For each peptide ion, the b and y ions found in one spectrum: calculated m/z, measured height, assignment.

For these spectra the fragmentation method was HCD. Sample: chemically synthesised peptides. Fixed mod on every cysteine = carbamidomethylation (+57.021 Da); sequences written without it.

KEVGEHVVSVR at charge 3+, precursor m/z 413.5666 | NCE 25
175.12(5.4) <y1>|258.14(0.9) <b2>|274.19(1.9) <y2>|280.18(4.0) <y5^2+>|340.67(38.1) <b6^2+>|
348.71(10.9) <y6^2+>|361.22(24.0) <y3>|390.21(25.5) <b7^2+>|414.23(100.0) <b4>|439.74(5.9) <b8^2+>|
441.74(12.4) <y8^2+>|460.29(71.3) <y4>|491.28(40.1) <y9^2+>|543.28(8.2) <b5>|555.80(49.3) <y10^2+>|
559.36(25.4) <y5>|680.34(19.3) <b6>|696.42(3.0) <y6>|882.48(1.8) <y8>

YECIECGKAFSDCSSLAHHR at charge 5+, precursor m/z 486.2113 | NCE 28
175.12(30.9) <y1>|225.12(13.8) <y3^2+>|260.64(14.1) <y4^2+>|293.11(32.9) <b2>|312.18(26.1) <y2>|
317.18(17.9) <y5^2+>|323.16(13.5) <y8^3+>|360.70(56.2) <y6^2+>|404.21(100.0) <y7^2+>|449.24(38.6) <y3>|
453.14(52.7) <b3>|484.23(65.7) <y8^2+>|520.27(46.0) <y4>|524.92(15.2) <y14^3+>|541.74(18.2) <y9^2+>|
556.23(9.3) <b9^2+>|566.23(23.4) <b4>|578.26(29.3) <y15^3+>|585.26(14.5) <y10^2+>|621.27(5.3) <y16^3+>|
633.36(14.4) <y5>|658.79(4.9) <y11^2+>|694.31(11.3) <y12^2+>|695.27(6.8) <b5>|720.39(10.5) <y6>|
807.42(5.5) <y7>

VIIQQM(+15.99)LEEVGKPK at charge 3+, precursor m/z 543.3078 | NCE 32
213.16(69.7) <b2>|244.17(83.0) <y2>|429.28(45.3) <y4>|528.35(48.1) <y5>|651.84(34.4) <y11^2+>|
657.39(29.9) <y6>|708.38(100.0) <y12^2+>|786.44(42.1) <y7>|899.52(30.3) <y8>|1174.61(25.6) <y10>

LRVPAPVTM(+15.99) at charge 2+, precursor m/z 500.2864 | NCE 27
166.05(68.1) <y1>|267.10(92.0) <y2>|269.18(0.6) <b5^2+>|270.19(3.5) <b2>|317.71(9.8) <b6^2+>|
366.17(1.8) <y3>|367.24(4.0) <b7^2+>|369.26(7.4) <b3>|417.76(8.0) <b8^2+>|463.22(20.4) <y4>|
466.31(0.8) <b4>|534.26(1.3) <y5>|537.35(42.9) <b5>|631.31(3.7) <y6>|634.40(2.5) <b6>|
730.38(1.5) <y7>|733.47(100.0) <b7>|834.52(45.4) <b8>|886.48(0.4) <y8>

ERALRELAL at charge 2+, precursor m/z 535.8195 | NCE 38
132.10(50.8) <y1>|203.14(44.5) <y2>|235.64(0.2) <b4^2+>|286.15(21.5) <b2>|313.69(35.9) <b5^2+>|
316.22(1.0) <y3>|357.19(7.6) <b3>|378.21(44.9) <b6^2+>|434.75(22.6) <b7^2+>|445.27(0.4) <y4>|
470.27(71.0) <b4>|471.30(100.0) <y8^2+>|601.37(13.2) <y5>|714.45(13.5) <y6>|755.42(0.5) <b6>|
785.49(46.6) <y7>|868.50(0.6) <b7>

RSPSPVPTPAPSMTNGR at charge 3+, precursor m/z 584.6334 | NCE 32
175.12(7.4) <y1>|263.14(4.7) <b5^2+>|361.20(2.8) <b7^2+>|381.68(51.8) <y7^2+>|428.23(18.1) <b4>|
447.23(5.4) <y4>|465.73(18.5) <y9^2+>|516.25(2.0) <y10^2+>|578.27(8.2) <y5>|624.35(100.0) <b6>|
665.30(14.0) <y6>|762.36(81.3) <y7>|822.45(27.8) <b8>|833.39(12.9) <y8>|930.45(52.1) <y9>|
990.54(8.8) <b10>|1031.49(3.0) <y10>|1128.55(8.8) <y11>

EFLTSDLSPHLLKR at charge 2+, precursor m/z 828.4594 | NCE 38
175.12(79.3) <y1>|277.12(100.0) <b2>|303.21(14.5) <y2>|390.20(11.6) <b3>|416.30(16.7) <y3>|
491.25(9.0) <b4>|529.38(18.4) <y4>|633.86(7.6) <y11^2+>|666.44(11.4) <y5>|763.49(89.0) <y6>|
850.53(60.0) <y7>|963.61(45.7) <y8>|1078.64(20.7) <y9>|1165.67(65.0) <y10>|1266.72(55.7) <y11>|
1379.80(16.1) <y12>

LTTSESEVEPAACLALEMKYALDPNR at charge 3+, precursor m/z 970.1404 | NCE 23
175.12(5.4) <y1>|215.14(16.0) <b2>|386.21(32.8) <y3>|403.22(4.0) <b4>|532.26(14.3) <b5>|
619.29(4.2) <b6>|748.34(10.9) <b7>|767.41(5.4) <y13^2+>|847.40(12.0) <b8>|847.42(12.0) <y14^2+>|
848.43(8.5) <y7>|882.94(4.4) <y15^2+>|966.99(100.0) <y17^2+>|976.45(12.9) <b9>|1031.51(80.5) <y18^2+>|
1081.04(57.7) <y19^2+>|1145.56(32.9) <y20^2+>|1189.08(64.6) <y21^2+>|1204.59(9.1) <b22^2+>|1253.60(14.6) <y22^2+>|
1297.12(13.2) <y23^2+>|1347.64(14.0) <y24^2+>

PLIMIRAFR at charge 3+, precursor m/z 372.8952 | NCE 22
175.12(1.1) <y1>|211.14(8.6) <b2>|322.19(0.2) <y2>|324.23(1.0) <b3>|331.71(1.3) <y5^2+>|
362.73(0.3) <b6^2+>|393.22(0.9) <y3>|397.23(10.8) <y6^2+>|453.77(100.0) <y7^2+>|455.27(0.6) <b4>|
510.31(96.9) <y8^2+>|549.33(0.1) <y4>|662.41(0.1) <y5>|793.45(0.2) <y6>

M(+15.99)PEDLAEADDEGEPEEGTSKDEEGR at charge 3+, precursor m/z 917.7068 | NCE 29
175.12(9.9) <y1>|181.10(9.4) <y3^2+>|232.14(13.8) <y2>|245.10(21.3) <b2>|374.14(18.8) <b3>|
489.16(24.8) <b4>|490.23(17.5) <y4>|602.25(21.3) <b5>|605.25(13.7) <y5>|667.30(100.0) <y12^2+>|
673.29(13.9) <b6>|760.33(26.8) <y14^2+>|802.33(17.7) <b7>|820.38(15.4) <y7>|824.85(16.5) <y15^2+>|
873.37(9.4) <b8>|882.36(10.6) <y16^2+>|921.43(9.5) <y8>|939.88(17.1) <y17^2+>|975.40(20.6) <y18^2+>|
978.45(23.3) <y9>|988.39(12.1) <b9>|1039.92(16.6) <y19^2+>|1075.44(22.7) <y20^2+>|1107.49(12.7) <y10>|
1131.98(13.3) <y21^2+>|1189.49(9.3) <y22^2+>|1254.01(27.7) <y23^2+>|1333.59(41.2) <y12>|1418.53(11.2) <b13>

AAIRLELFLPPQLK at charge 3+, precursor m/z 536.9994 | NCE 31
143.08(1.4) <b2>|147.11(1.7) <y1>|243.16(0.4) <y4^2+>|260.20(1.8) <y2>|291.68(25.6) <y5^2+>|
327.70(2.1) <b6^2+>|348.23(1.8) <y6^2+>|384.24(2.7) <b7^2+>|388.26(1.1) <y3>|412.27(1.8) <b4>|
457.78(1.8) <b8^2+>|485.31(18.2) <y4>|525.35(1.1) <b5>|582.36(100.0) <y5>|654.39(17.3) <b6>|
677.42(1.2) <y11^2+>|695.45(11.0) <y6>|733.96(5.2) <y12^2+>|767.48(36.6) <b7>|769.48(2.3) <y13^2+>|
842.51(2.9) <y7>|914.55(56.6) <b8>|955.60(0.8) <y8>|1027.63(9.3) <b9>